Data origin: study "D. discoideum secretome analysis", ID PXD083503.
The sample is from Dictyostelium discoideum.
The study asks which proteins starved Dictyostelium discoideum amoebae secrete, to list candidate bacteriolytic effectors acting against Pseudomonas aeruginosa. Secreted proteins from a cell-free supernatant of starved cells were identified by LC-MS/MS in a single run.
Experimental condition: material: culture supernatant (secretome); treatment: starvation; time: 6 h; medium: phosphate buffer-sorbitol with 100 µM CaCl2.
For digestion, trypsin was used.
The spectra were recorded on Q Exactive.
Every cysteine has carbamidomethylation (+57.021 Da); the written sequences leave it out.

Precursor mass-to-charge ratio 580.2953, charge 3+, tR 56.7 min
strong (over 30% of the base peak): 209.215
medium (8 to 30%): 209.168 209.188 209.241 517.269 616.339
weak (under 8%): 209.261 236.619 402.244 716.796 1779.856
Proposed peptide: LGM(+15.99)STFLEEVVDNIR
Match probability: 60%
Runners-up: none close
Neutral mass: 1737.864 Da
Identified fragments: 402.244 [y_3] | 517.269 [y_4] | 616.339 [y_5]